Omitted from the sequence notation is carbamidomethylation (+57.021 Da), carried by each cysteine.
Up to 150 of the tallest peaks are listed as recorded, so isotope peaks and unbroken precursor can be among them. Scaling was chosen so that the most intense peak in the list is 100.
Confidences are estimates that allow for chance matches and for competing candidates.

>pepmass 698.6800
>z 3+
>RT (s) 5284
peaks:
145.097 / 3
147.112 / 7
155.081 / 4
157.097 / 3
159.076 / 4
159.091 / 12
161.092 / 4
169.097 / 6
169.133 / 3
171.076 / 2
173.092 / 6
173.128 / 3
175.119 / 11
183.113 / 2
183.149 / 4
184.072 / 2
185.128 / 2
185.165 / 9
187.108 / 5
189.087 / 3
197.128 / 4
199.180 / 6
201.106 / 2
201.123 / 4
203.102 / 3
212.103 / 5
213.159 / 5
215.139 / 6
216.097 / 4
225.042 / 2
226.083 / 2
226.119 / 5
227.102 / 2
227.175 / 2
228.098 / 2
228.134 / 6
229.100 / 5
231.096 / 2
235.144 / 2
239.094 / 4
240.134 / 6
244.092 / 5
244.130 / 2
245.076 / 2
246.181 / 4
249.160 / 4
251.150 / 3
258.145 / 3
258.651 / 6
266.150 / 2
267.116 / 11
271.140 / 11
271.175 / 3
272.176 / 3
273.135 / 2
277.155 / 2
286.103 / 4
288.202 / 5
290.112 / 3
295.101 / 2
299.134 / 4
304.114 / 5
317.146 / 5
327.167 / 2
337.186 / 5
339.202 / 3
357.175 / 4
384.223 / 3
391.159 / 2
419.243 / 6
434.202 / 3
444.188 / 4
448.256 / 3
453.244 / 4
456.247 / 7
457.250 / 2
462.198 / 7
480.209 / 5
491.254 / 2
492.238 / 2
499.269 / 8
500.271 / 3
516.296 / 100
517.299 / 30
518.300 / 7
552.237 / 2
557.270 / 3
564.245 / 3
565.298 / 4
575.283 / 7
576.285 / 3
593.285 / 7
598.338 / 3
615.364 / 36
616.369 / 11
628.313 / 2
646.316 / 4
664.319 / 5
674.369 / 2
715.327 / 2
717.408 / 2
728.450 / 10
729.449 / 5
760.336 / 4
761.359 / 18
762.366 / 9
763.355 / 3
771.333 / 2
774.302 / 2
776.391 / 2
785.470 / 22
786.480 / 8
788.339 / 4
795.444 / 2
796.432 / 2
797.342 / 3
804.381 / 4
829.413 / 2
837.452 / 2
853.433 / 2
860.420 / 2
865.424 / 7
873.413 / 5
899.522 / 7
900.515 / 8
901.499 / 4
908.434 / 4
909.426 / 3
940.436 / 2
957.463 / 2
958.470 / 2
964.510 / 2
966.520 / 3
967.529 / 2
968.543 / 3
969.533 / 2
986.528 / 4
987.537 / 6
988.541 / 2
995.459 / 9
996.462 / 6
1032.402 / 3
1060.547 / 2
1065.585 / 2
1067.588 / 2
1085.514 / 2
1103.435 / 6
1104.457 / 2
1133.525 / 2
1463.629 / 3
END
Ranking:
- ATGSYIAGTN[+0.9840]GNSNGLVPMLR | 0.75
- ATGSYIAGTNGNSN[+0.9840]GLVPMLR | 0.10
- ATGSYIAGTNGN[+0.9840]SNGLVPMLR | 0.10
Organism: Homo sapiens
Ion assignments (first sequence): 175.12 is y1, 288.20 is y2, 419.24 is y3, 516.30 is y4, 258.65 is y4 2+, 615.36 is y5, 728.45 is y6, 785.47 is y7, 173.09 is b2, 317.15 is b4, 480.21 is b5, 271.18 is y2-NH3, 499.27 is y4-NH3, 598.34 is y5-NH3, 968.54 is y9-H2O, 628.31 is y12-NH3 2+, 155.08 is b2-H2O, 212.10 is b3-H2O, 299.13 is b4-H2O, 462.20 is b5-H2O, 575.28 is b6-H2O, 646.32 is b7-H2O, 804.38 is b9-H2O, 145.10 is a2, 159.08 is internal TG, 169.13 is internal VP-CO, 185.13 is internal IA, 185.17 is internal LV-CO, 197.13 is internal VP, 201.11 is internal PM-CO, 213.16 is internal LV, 229.10 is internal PM, 249.16 is internal YI-CO, 277.16 is internal YI, 384.22 is internal NGLV, 500.27 is y4-NH3 M+1, 517.30 is y4 M+1, 518.30 is y4 M+2, 576.29 is b6-H2O M+1, 616.37 is y5 M+1, 729.45 is y6 M+1, 786.48 is y7 M+1

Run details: Organism(s): Homo sapiens. The study measures proteins newly made in response to brain-derived neurotrophic factor by combining azidohomoalanine labelling and click-chemistry enrichment (BONCAT) with SILAC (BONLAC). These runs are HEK cell experiments, analysed as BONCAT-enriched and whole-lysate samples in forward and reverse (label swap) SILAC setups, each fractionated by HILIC. Sample details: material: cultured cells; fraction: HILIC fraction 14. Cleavage enzyme: trypsin. Which fragmentation method? HCD.